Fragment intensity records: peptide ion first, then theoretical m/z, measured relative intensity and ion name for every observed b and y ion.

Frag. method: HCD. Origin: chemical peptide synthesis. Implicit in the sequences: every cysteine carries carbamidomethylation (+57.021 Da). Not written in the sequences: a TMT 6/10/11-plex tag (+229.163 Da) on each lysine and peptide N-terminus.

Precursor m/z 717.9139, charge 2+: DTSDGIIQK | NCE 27
648.30 [100] <b4>
787.52 [83] <y5>
504.33 [25] <y2>
617.42 [25] <y3>
376.28 [22] <y1>
345.20 [18] <b1>
818.41 [16] <b6>
931.49 [13] <b7>
1090.63 [12] <y8>
1059.55 [11] <b8>
446.24 [7] <b2>
902.55 [7] <y6>
989.58 [7] <y7>
533.28 [6] <b3>
705.33 [5] <b5>
730.50 [3] <y4>

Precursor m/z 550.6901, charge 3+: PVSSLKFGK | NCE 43
580.37 [100] <y3>
433.30 [84] <y2>
612.89 [67] <y7(2+)>
376.28 [58] <y1>
426.29 [41] <b2>
600.36 [41] <b4>
513.32 [35] <b3>
713.44 [34] <b5>
535.85 [28] <b6(2+)>
662.42 [27] <y8(2+)>
569.37 [25] <y6(2+)>
469.32 [22] <y4(2+)>
937.62 [15] <y4>
525.86 [14] <y5(2+)>
1137.74 [11] <y6>
1224.77 [11] <y7>
327.22 [6] <b1>

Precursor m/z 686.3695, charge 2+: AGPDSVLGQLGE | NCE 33
756.41 [100] <b6>
1054.57 [42] <b9>
869.49 [36] <b7>
657.34 [30] <b5>
318.17 [23] <y3>
926.51 [21] <b8>
205.08 [19] <y2>
570.31 [17] <b4>
148.06 [12] <y1>
301.21 [5] <b1>
358.23 [3] <b2>
503.25 [3] <y5>
616.33 [3] <y6>
1167.66 [2] <b10>
446.22 [1] <y4>

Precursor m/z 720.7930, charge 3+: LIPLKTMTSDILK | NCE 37
853.02 [100] <y11(2+)>
343.25 [66] <b1>
456.34 [60] <b2>
779.97 [46] <b10(2+)>
376.28 [26] <y1>
602.44 [24] <y3>
909.56 [24] <y12(2+)>
489.36 [16] <y2>
804.50 [15] <y5>
905.55 [14] <y6>
562.89 [13] <b6(2+)>
628.41 [13] <b7(2+)>
512.37 [12] <b5(2+)>
836.51 [11] <b11(2+)>
1137.64 [11] <y8>
717.47 [9] <y4>
893.05 [9] <b12(2+)>
1036.59 [8] <y7>
678.94 [7] <b8(2+)>
747.95 [7] <y9(2+)>
666.48 [3] <b4>
722.45 [3] <b9(2+)>
1558.93 [2] <b10>
1705.03 [2] <y11>

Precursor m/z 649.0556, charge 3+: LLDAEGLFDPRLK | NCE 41
371.76 [100] <y4(2+)>
571.37 [10] <b3>
343.25 [6] <b1>
489.36 [6] <y2>
376.28 [4] <y1>
828.47 [4] <b6>
1203.65 [4] <b9>
456.34 [3] <b2>
642.40 [3] <b4>
742.51 [3] <y4>
771.45 [3] <b5>
941.55 [2] <b7>
323.23 [1] <y3(2+)>

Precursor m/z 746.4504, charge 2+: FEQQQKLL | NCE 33
680.90 [100] <b7(2+)>
624.36 [91] <b6(2+)>
506.28 [21] <b2>
377.24 [16] <b1>
986.62 [11] <y6>
762.40 [9] <b4>
890.46 [9] <b5>
1115.66 [9] <y7>
730.50 [7] <y4>
858.56 [7] <y5>
602.44 [6] <y3>

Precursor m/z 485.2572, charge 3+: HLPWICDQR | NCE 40
367.23 [100] <b1>
480.31 [94] <b2>
303.18 [88] <y2>
578.24 [39] <y4>
691.32 [32] <y5>
175.12 [15] <y1>
877.40 [14] <y6>
289.19 [10] <b3(2+)>
418.20 [6] <y3>
763.45 [6] <b4>
240.66 [5] <b2(2+)>
974.45 [5] <y7>
382.23 [4] <b4(2+)>
184.12 [3] <b1(2+)>
577.37 [3] <b3>
487.73 [2] <y7(2+)>
438.77 [1] <b5(2+)>

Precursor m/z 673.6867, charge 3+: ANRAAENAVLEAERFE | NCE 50
478.76 [100] <b7(2+)>
514.28 [71] <b8(2+)>
563.81 [44] <b9(2+)>
421.74 [40] <b6(2+)>
301.21 [38] <b1>
651.31 [34] <y5>
451.23 [31] <y3>
295.13 [27] <y2>
415.25 [24] <b2>
286.18 [21] <b3(2+)>
148.06 [17] <y1>
226.12 [17] <y3(2+)>
620.35 [16] <b10(2+)>
893.44 [14] <y7>
780.35 [13] <y6>
956.51 [10] <b7>
1027.55 [10] <b8>
684.88 [7] <b11(2+)>
571.35 [5] <b3>
992.50 [5] <y8>
1126.62 [5] <b9>
321.70 [4] <b4(2+)>
580.27 [4] <y4>
713.43 [3] <b5>
1063.54 [3] <y9>
1377.66 [3] <y12>

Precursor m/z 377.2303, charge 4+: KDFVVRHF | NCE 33
351.73 [100] <b2(2+)>
425.27 [41] <b3(2+)>
401.93 [23] <b6(3+)>
558.31 [23] <y4>
474.80 [15] <b4(2+)>
166.09 [12] <y1>
459.25 [11] <y3>
602.38 [11] <b6(2+)>
524.33 [9] <b5(2+)>
447.61 [8] <b7(3+)>
303.15 [6] <y2>
294.22 [5] <b1(2+)>
657.38 [4] <y5>
460.24 [3] <y7(2+)>
402.73 [2] <y6(2+)>
279.66 [1] <y4(2+)>
702.46 [1] <b2>

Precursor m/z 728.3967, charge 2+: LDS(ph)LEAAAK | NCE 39
376.28 [100] <y1>
458.28 [95] <b2>
447.31 [48] <y2>
343.25 [45] <b1>
589.39 [43] <y4>
518.35 [36] <y3>
718.43 [21] <y5>
831.51 [16] <y6>
867.41 [4] <b5>
1009.48 [3] <b7>
998.51 [2] <y7>

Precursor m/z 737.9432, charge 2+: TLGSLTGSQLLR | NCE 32
1031.58 [100] <y10>
331.22 [99] <b1>
175.12 [95] <y1>
1144.67 [88] <y11>
444.30 [70] <b2>
1300.77 [55] <b11>
1074.60 [53] <b9>
701.44 [47] <b5>
1187.68 [44] <b10>
774.45 [42] <y7>
802.49 [41] <b6>
588.36 [36] <b4>
673.40 [30] <y6>
974.56 [30] <y9>
501.32 [29] <b3>
887.53 [26] <y8>
946.54 [26] <b8>
859.51 [18] <b7>
288.20 [7] <y2>
401.29 [7] <y3>

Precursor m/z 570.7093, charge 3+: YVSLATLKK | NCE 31
659.45 [100] <y8(2+)>
609.91 [86] <y7(2+)>
393.23 [61] <b1>
376.28 [46] <y1>
474.34 [38] <y4(2+)>
667.93 [37] <b8(2+)>
509.85 [35] <y5(2+)>
492.30 [34] <b2>
367.27 [20] <y2(2+)>
566.40 [20] <y6(2+)>
763.46 [18] <b5>
423.81 [17] <y3(2+)>
692.42 [16] <b4>
733.53 [15] <y2>
579.33 [14] <b3>
864.50 [10] <b6>
947.67 [9] <y4>
1018.70 [6] <y5>
977.59 [3] <b7>
1131.79 [2] <y6>
1218.82 [2] <y7>

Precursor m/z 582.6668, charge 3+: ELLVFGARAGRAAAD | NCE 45
585.38 [100] <b3>
472.30 [92] <b2>
359.21 [50] <b1>
684.45 [44] <b4>
631.32 [18] <y7>
134.04 [13] <y1>
694.39 [12] <y14(2+)>
205.08 [10] <y2>
560.28 [9] <y6>
531.78 [5] <y11(2+)>
622.37 [5] <b10(2+)>
888.54 [5] <b6>
831.52 [4] <b5>
458.24 [3] <y10(2+)>
581.31 [3] <y12(2+)>
637.85 [3] <y13(2+)>
503.26 [2] <y5>

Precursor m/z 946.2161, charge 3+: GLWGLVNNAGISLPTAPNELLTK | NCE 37
946.58 [100] <y6>
1312.77 [67] <y10>
1043.63 [62] <y7>
756.46 [53] <b5>
855.53 [49] <b6>
376.28 [32] <y1>
1211.67 [30] <b10>
477.32 [28] <y2>
590.41 [28] <y3>
643.38 [21] <b4>
969.57 [21] <b7>
703.49 [15] <y4>
1083.61 [14] <b8>
1154.65 [13] <b9>
400.28 [11] <b2>
1114.67 [10] <y8>
656.89 [9] <y10(2+)>
1411.79 [9] <b12>
832.53 [8] <y5>
522.32 [7] <y7(2+)>
1324.76 [7] <b11>
1215.71 [6] <y9>
1512.88 [5] <y12>
557.84 [4] <y8(2+)>
1524.87 [4] <b13>
1425.85 [3] <y11>
713.43 [2] <y11(2+)>